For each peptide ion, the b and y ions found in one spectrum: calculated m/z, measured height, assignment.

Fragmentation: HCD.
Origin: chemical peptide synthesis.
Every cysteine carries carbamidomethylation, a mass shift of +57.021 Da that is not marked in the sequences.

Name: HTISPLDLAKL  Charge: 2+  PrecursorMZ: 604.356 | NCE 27
239.114 0.73 "b2", 260.197 0.57 "y2",
331.234 0.17 "y3", 352.198 0.13 "b3",
382.701 0.10 "b7++", 439.230 0.23 "b4",
444.318 0.20 "y4", 474.761 0.07 "b9++",
538.809 0.13 "b10++", 559.345 0.03 "y5",
649.367 0.03 "b6", 764.394 0.47 "b7",
769.482 0.17 "y7", 856.514 0.30 "y8",
877.478 0.30 "b8", 948.515 1.00 "b9",
969.598 0.67 "y9", 1070.646 0.43 "y10"

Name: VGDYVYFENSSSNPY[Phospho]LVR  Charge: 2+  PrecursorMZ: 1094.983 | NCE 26
175.119 0.18 "y1", 272.124 0.20 "b3",
274.187 0.11 "y2", 387.271 0.13 "y3",
435.187 0.72 "b4", 534.256 0.47 "b5",
630.301 0.05 "y4", 697.319 0.28 "b6",
727.354 1.00 "y5", 746.827 0.03 "y12++",
828.359 0.07 "y13++", 841.397 0.24 "y6",
844.388 0.15 "b7", 877.893 0.02 "y14++",
928.429 0.31 "y7", 959.425 0.02 "y15++",
973.430 0.12 "b8", 1015.461 0.37 "y8",
1087.473 0.09 "b9", 1102.493 0.40 "y9",
1174.505 0.07 "b10", 1216.536 0.48 "y10",
1261.537 0.01 "b11", 1345.578 0.32 "y11",
1462.612 0.05 "b13", 1492.647 0.48 "y12",
1655.710 0.37 "y13", 1754.779 0.02 "y14"

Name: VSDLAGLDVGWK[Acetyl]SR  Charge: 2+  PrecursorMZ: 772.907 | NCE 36
175.119 0.13 "y1", 187.108 0.07 "b2",
262.151 0.10 "y2", 302.135 0.48 "b3",
432.257 0.14 "y3", 486.256 0.03 "b5",
543.277 0.02 "b6", 618.336 0.09 "y4",
675.357 0.49 "y5", 774.426 0.87 "y6",
889.453 0.59 "y7", 1002.537 0.16 "y8",
1059.558 1.00 "y9", 1130.595 0.69 "y10",
1243.679 0.08 "y11", 1358.706 0.06 "y12"

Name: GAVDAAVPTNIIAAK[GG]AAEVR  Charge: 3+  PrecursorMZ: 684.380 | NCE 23
129.066 0.02 "b2", 175.119 0.02 "y1",
228.134 0.07 "b3", 274.187 0.03 "y2",
343.161 0.06 "b4", 403.230 0.02 "y3",
414.198 0.10 "b5", 465.262 0.01 "y8++",
474.267 0.02 "y4", 485.235 0.15 "b6",
545.304 0.03 "y5", 584.304 0.17 "b7",
734.418 1.00 "y13++", 783.952 0.36 "y14++",
787.442 0.03 "y6", 819.470 0.29 "y15++",
854.989 0.17 "y16++", 858.479 0.03 "y7",
896.447 0.02 "b10", 912.502 0.28 "y17++",
929.516 0.07 "y8", 1042.600 0.06 "y9",
1467.828 0.03 "y13"

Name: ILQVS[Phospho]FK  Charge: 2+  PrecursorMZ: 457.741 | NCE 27
147.113 0.28 "y1", 227.175 1.00 "b2",
294.181 0.13 "y2", 355.234 0.24 "b3",
401.199 0.16 "y6++", 461.180 0.24 "y3",
560.248 0.18 "y4", 688.307 0.31 "y5",
801.391 0.84 "y6"

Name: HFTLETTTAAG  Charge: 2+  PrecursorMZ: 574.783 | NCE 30
147.076 0.84 "y2", 218.114 0.21 "y3",
285.135 0.32 "b2", 314.658 0.05 "b5++",
319.161 0.05 "y4", 365.182 0.37 "b6++",
386.182 0.11 "b3", 499.266 0.21 "b4",
628.309 1.00 "b5", 729.357 0.53 "b6",
830.404 0.21 "b7", 931.452 0.26 "b8",
1002.489 0.26 "b9"

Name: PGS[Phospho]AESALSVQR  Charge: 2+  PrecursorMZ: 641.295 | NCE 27
155.081 0.20 "b2", 175.119 0.15 "y1",
303.178 0.17 "y2", 322.080 0.29 "b3",
393.117 0.02 "b4", 402.246 0.14 "y3",
489.278 0.60 "y4", 522.160 0.40 "b5",
602.362 0.48 "y5", 609.192 0.06 "b6",
673.399 0.40 "y6", 680.229 0.05 "b7",
760.431 1.00 "y7", 793.313 0.07 "b8",
880.345 0.01 "b9", 889.474 0.49 "y8",
960.511 0.26 "y9", 1107.472 0.02 "b11",
1127.509 0.08 "y10", 1184.531 0.10 "y11"

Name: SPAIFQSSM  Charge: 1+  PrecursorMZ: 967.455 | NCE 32
150.058 0.05 "y1", 185.092 0.15 "b2",
237.090 0.05 "y2", 256.129 1.00 "b3",
324.122 0.06 "y3", 369.213 0.43 "b4",
452.181 0.05 "y4", 516.282 0.21 "b5",
644.340 0.11 "b6"

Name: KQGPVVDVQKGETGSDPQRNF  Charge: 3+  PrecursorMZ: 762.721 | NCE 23
257.161 0.10 "b2", 609.372 0.05 "b6",
633.346 0.15 "b12++", 661.342 0.75 "y5",
668.318 0.10 "y12++", 683.870 0.10 "b13++",
724.399 0.15 "b7", 781.882 0.20 "y14++",
813.410 1.00 "b16++", 823.467 0.10 "b8",
839.395 0.10 "y15++", 920.422 0.10 "y8",
951.526 0.10 "b9", 1015.500 0.45 "y19++",
1021.470 0.10 "y9", 1079.530 0.25 "y20++",
1207.534 0.10 "y11"

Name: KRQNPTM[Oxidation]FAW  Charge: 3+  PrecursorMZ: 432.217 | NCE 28
205.097 1.00 "y1", 276.134 0.12 "y2",
363.206 0.17 "b6++", 436.724 0.98 "b7++",
510.258 0.91 "b8++", 527.305 0.13 "b4",
545.777 0.63 "b9++", 624.358 0.01 "b5",
725.405 0.04 "b6", 872.441 0.06 "b7"

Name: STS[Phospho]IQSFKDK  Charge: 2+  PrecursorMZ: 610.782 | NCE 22
147.113 0.27 "y1", 189.087 0.45 "b2",
262.140 0.33 "y2", 356.085 0.20 "b3",
390.235 0.22 "y3", 516.742 0.94 "y8++",
537.303 0.16 "y4", 567.266 0.09 "y9++",
597.228 0.11 "b5", 624.335 1.00 "y5",
752.394 1.00 "y6", 865.478 0.96 "y7",
1032.476 0.28 "y8", 1074.450 0.15 "b9"

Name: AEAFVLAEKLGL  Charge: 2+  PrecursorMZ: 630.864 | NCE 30
132.102 0.07 "y1", 189.123 0.12 "y2",
201.087 0.84 "b2", 272.124 1.00 "b3",
302.207 0.04 "y3", 372.237 0.03 "y7++",
419.193 0.40 "b4", 421.771 0.02 "y8++",
430.302 0.29 "y4", 518.261 0.19 "b5",
559.345 0.32 "y5", 630.382 0.74 "y6",
702.382 0.05 "b7", 743.466 0.94 "y7",
831.425 0.03 "b8", 842.535 0.46 "y8",
989.603 0.16 "y9", 1060.640 0.12 "y10",
1072.604 0.06 "b10", 1129.625 0.02 "b11"

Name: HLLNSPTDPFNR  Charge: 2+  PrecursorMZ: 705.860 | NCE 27
175.119 0.04 "y1", 251.150 0.83 "b2",
289.162 0.01 "y2", 364.234 0.16 "b3",
478.277 0.10 "b4", 533.283 1.00 "y4",
565.309 0.14 "b5", 637.330 0.02 "y11++",
648.310 0.03 "y5", 749.358 0.01 "y6",
846.410 0.25 "y7", 878.437 0.42 "b8",
933.442 0.15 "y8", 1047.485 0.27 "y9",
1160.569 0.60 "y10", 1236.601 0.01 "b11",
1273.654 0.09 "y11"